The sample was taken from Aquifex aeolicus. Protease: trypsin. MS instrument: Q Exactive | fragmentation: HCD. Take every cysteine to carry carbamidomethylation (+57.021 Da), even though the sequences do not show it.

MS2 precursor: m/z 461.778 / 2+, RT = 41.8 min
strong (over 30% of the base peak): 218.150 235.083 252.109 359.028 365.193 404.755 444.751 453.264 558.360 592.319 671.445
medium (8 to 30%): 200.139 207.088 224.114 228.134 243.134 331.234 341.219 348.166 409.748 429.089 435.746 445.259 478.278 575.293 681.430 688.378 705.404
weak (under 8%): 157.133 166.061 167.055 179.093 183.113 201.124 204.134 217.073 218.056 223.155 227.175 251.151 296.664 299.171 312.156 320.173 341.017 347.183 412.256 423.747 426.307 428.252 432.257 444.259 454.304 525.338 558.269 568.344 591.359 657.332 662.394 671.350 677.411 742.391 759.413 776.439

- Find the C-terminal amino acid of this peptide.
  Lysine, i.e. K.

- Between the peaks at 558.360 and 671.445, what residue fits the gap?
  It works out to 113.085, which fits leucine or isoleucine (L/I) (residue mass 113.084).

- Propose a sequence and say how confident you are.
  1. NHILNLAK (prob. 99%)

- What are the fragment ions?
  b2 at 252.11, b2-NH3 at 235.08, y6 at 671.45, y5 at 558.36, b5 at 592.32, y7++ at 404.76, b3 at 365.19, prec-NH3++ at 453.26, y2 at 218.15, b6 at 705.40, int. ILN at 341.22, b5-NH3 at 575.29, b4 at 478.28, a2 at 224.11, b6-NH3 at 688.38, y3 at 331.23, b3-NH3 at 348.17, int. LN at 228.13, y2-H2O at 200.14, int. LNLA at 412.26, b7 at 776.44, int. HI-CO at 223.16, b7-NH3 at 759.41, int. HI at 251.15, b5++ at 296.66, a6 at 677.41, int. ILNL at 454.30, int. NLA at 299.17, y2-NH3 at 201.12, b3-H2O at 347.18, y4-NH3 at 428.25, int. IL at 227.18

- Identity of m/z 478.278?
  The m/z 478.278 peak is b4, meaning the first 4 residues (NHIL), charge 1+.

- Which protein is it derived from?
  Valine--tRNA ligase (valS, O67411), residues 1059 to 1066.

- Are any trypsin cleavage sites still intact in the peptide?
  Missed cleavages: none.